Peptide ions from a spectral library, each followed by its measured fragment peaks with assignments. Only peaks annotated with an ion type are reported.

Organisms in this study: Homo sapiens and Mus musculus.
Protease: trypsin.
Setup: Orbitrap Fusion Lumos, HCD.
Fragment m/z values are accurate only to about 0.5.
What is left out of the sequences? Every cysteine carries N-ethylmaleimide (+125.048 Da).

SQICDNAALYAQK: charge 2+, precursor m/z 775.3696
[216.2 999] b2
[1221.6 373] y10
[1222.6 307] y10 iso1
[509.3 214] y4
[1334.7 169] y11
[199.1 147] b2-NH3
[258.2 146] y2-NH3
[329.3 145] b3
[993.6 134] y9
[346.2 131] y3
[693.3 126] y6
[878.5 116] y8
[622.3 92] y5
P(correct): 0.99

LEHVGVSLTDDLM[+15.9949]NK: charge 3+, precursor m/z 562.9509
[722.4 999] b7
[852.4 992] y7
[751.3 795] y6
[636.4 707] y5
[752.4 480] y6 iso1
[147.1 479] y1
[853.4 464] y7 iso1
[380.2 389] b3
[479.3 367] b4
[835.5 328] b8
[261.2 328] y2
[361.7 327] b7++
[408.3 325] y3
[637.3 321] y5 iso1
[631.4 294] b12-H2O++
[517.5 292] b10-H2O++
[723.4 283] b7 iso1
[215.1 270] a2
P(correct): 0.99

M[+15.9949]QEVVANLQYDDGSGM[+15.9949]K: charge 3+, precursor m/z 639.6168
[888.4 999] y8
[788.3 835] b7
[603.4 731] b5
[504.2 660] b4
[725.3 637] y7
[405.2 368] b3
[495.2 321] y5
[999.4 310] y9-NH3
[276.1 277] b2
[1016.3 260] y9
[889.3 244] y8 iso1
[789.3 240] b7 iso1
[505.2 237] b4 iso1
[610.3 218] y6
[901.5 205] b8
[771.4 190] b7-NH3
[604.3 145] b5 iso1
[726.2 133] y7 iso1
[611.2 109] y6 iso1
[707.4 105] y13++ or y7-H2O
P(correct): 0.99